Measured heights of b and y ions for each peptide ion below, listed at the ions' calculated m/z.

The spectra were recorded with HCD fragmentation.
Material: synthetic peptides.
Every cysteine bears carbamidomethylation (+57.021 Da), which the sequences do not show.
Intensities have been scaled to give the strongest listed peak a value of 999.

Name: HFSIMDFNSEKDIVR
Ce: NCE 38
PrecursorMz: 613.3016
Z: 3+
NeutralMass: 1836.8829
mz_array: [175.119,274.187,285.135,372.167,387.271,423.738,480.759,485.251,502.298,554.293,611.807,616.291,630.393,677.327,731.318,759.436,846.468,878.387,960.511,1107.579,1222.606,1353.647]
intensity_array: [740,130,999,204,703,92,55,278,647,55,111,111,555,55,574,259,537,37,370,222,204,185]
ann: ["y1","y2","b2","b3","y3","y7++","y8++","b4","y4","y9++","y10++","b5","y5","y11++","b6","y6","y7","b7","y8","y9","y10","y11"]

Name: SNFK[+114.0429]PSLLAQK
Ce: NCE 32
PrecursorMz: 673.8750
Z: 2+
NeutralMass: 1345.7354
mz_array: [147.113,202.082,275.171,346.208,349.151,459.293,499.803,572.377,573.338,591.289,659.409,756.461,998.599,1145.668]
intensity_array: [50,220,50,110,70,60,50,30,40,70,40,999,110,30]
ann: ["y1","b2","y2","y3","b3","y4","y8++","y5","y9++","b4","y6","y7","y8","y9"]

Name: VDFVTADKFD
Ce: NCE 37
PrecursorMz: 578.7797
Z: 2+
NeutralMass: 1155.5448
mz_array: [134.045,215.103,281.113,362.171,398.198,409.208,524.235,595.272,696.320,795.388,942.457]
intensity_array: [260,999,160,599,50,390,260,190,470,110,40]
ann: ["y1","b2","y2","b3","y7++","y3","y4","y5","y6","y7","y8"]

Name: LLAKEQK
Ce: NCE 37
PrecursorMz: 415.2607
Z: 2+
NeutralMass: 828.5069
mz_array: [147.113,227.175,275.171,302.177,358.719,404.214,532.309,603.346,716.430]
intensity_array: [320,290,400,40,140,400,370,999,330]
ann: ["y1","b2","y2","y5++","y6++","y3","y4","y5","y6"]